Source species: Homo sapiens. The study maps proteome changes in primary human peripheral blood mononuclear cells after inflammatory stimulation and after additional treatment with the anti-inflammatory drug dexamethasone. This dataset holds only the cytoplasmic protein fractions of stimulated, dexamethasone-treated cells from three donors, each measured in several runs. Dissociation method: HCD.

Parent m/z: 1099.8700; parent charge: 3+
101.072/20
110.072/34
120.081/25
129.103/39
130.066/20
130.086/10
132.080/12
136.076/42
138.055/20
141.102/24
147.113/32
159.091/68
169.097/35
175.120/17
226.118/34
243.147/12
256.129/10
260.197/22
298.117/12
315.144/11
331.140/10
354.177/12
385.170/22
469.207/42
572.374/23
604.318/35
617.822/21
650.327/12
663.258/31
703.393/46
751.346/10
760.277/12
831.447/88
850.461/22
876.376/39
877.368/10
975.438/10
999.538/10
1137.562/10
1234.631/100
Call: PAGLQHVQPAGQDFSASGWQPGTEYDNVVLK as its M+1 isotope
Assignment confidence: probable
Modified residues: none
Elemental formula: C147H218N40O47
Explained intensity: 83%
Neutral mass: 3296.588 Da (M+1 peak)
Annotation:
101.072/20 "imm Q"
110.072/34 "imm H"
120.081/25 "imm F"
129.103/39 "y(1)-H2O"
130.066/20 "?"
130.086/10 "y(1)-NH3"
132.080/12 "?"
136.076/42 "imm Y"
138.055/20 "?"
141.102/24 "a(2)"
147.113/32 "y(1)"
159.091/68 "imm W"
169.097/35 "b(2)"
175.120/17 "?"
226.118/34 "b(3)"
243.147/12 "?"
256.129/10 "int PGT"
260.197/22 "y(2)"
298.117/12 "?"
315.144/11 "int WQ"
331.140/10 "int SGW"
354.177/12 "int QPAG"
385.170/22 "int PGTE"
469.207/42 "int PAGQD"
572.374/23 "y(5)"
604.318/35 "b(6)"
617.822/21 "y(11) 2+"
650.327/12 "b(13) 2+"
663.258/31 "int PGTEYD"
703.393/46 "b(7)"
751.346/10 "?"
760.277/12 "?"
831.447/88 "b(8)"
850.461/22 "y(7)"
876.376/39 "?"
877.368/10 "?"
975.438/10 "?"
999.538/10 "b(10)"
1137.562/10 "?"
1234.631/100 "y(11)"